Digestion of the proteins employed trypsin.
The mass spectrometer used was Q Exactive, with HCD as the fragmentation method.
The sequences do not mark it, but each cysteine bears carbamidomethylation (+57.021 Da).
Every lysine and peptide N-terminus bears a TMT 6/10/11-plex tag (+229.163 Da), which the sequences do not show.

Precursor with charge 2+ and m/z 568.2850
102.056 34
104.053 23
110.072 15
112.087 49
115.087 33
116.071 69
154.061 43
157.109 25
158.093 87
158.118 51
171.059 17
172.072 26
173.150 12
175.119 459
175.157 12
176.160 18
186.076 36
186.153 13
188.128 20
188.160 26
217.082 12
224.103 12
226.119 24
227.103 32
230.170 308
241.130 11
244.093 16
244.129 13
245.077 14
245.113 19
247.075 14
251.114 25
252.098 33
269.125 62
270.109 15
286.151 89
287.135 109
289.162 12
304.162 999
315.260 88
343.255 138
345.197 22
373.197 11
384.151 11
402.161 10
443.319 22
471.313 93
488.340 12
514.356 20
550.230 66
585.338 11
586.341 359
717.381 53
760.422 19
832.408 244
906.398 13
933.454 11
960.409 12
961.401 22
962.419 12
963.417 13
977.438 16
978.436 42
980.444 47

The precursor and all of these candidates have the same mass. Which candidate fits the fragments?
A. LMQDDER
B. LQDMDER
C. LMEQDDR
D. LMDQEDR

B fits best. Counting the matched b and y ions gives 5 for A, 8 for B, 2 for C and 3 for D.

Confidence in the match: 99%
Marked peaks: 175.119 -> y(1), 304.162 -> y(2), 550.230 -> y(4), 343.255 -> b(1), 471.313 -> b(2), 586.341 -> b(3), 717.381 -> b(4), 832.408 -> b(5), 157.109 -> y(1)-H2O, 158.093 -> y(1)-NH3, 286.151 -> y(2)-H2O, 287.135 -> y(2)-NH3, 402.161 -> y(3)-NH3, 315.260 -> a(1), 443.319 -> a(2), 217.082 -> internal DE-CO, 244.093 -> internal QD, 245.077 -> internal DE, 247.075 -> internal DM, 102.056 -> Imm-E, 104.053 -> Imm-M, 112.087 -> Imm-R-NH3, 230.170 -> intact tag